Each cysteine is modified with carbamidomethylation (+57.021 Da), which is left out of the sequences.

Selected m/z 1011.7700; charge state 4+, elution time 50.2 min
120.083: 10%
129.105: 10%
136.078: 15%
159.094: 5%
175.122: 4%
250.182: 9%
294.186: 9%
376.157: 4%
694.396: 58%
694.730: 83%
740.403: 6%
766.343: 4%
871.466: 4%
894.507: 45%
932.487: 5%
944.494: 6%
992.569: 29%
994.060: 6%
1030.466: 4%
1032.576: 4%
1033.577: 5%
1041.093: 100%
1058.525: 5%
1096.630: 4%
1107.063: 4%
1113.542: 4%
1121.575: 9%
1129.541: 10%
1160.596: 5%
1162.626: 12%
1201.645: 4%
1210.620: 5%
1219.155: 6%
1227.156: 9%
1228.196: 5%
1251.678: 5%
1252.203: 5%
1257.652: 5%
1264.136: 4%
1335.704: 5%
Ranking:
- SSDQM(ox)AKLRSLLSSAENEPPVPLVSNWRPPQPINNR | tentative, 60%
- anything else | tentative, 40%
Neutral mass: 4043.051 Da
Ion assignments:
m/z 175.122: y1
m/z 894.507: y15++
m/z 992.569: y17++
m/z 1041.093: y18++
m/z 694.396: y18+++
m/z 1162.626: y20++
m/z 1227.156: y21++
m/z 1032.576: y18-NH3++
m/z 294.186: PPV internal
m/z 159.094: imm. W
m/z 694.730: y18+++ isotope

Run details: Sample: Homo sapiens. Spectra were acquired by HCD fragmentation.